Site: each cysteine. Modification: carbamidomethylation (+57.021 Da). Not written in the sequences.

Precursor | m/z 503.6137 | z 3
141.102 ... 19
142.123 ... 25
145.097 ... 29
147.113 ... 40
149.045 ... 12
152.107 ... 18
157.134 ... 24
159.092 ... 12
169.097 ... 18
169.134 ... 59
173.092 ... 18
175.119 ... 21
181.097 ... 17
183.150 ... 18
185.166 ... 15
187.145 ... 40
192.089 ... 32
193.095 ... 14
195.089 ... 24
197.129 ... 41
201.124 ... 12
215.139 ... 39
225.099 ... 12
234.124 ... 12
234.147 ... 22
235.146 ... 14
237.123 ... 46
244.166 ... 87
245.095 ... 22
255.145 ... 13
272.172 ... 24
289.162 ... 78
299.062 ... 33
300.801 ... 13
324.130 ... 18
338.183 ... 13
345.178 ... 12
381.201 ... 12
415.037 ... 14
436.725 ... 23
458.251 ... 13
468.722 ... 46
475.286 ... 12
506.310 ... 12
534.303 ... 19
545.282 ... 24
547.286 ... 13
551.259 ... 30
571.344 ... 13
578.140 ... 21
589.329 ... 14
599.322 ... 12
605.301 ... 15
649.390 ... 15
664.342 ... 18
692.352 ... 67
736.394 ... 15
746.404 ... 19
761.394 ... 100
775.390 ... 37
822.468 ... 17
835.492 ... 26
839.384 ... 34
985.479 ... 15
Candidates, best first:
* LTPVLSHPIFDNR 99%
PTMs: none
Formula: C69H109N19O19
Mass error: +3.0 ppm
Explained intensity: 27%
Bonds covered: 8 of 12
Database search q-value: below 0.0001
From protein: Transcription factor p65 (Rela, Q7TQN4)
Taxon: Rattus norvegicus
Matched peaks: 175.119 = y1, 187.145 = a2, 197.129 = b2-H2O, 215.139 = b2, 289.162 = y2, 338.183 = int(LSH), 381.201 = y6^2, 534.303 = int(PVLSH), 551.259 = y4, 599.322 = y10^2, 664.342 = y5, 761.394 = y6, 985.479 = y8
Likely also present: APM[Oxidation]FSWPR (2+), giving 169.097 = b2, 272.172 = y2, 458.251 = y3, 545.282 = y4, 692.352 = y5, 839.384 = y6

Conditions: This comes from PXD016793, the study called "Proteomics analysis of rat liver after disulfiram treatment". The sample was taken from Rattus norvegicus. The sample: strain: Sprague-Dawley; material: liver; treatment: disulfiram; dose: 100 mg/kg body weight; medium: standard diet; time: 12 weeks. The proteins were cleaved with trypsin. The peptide ions were fragmented by HCD; the mass spectrometer was Q Exactive.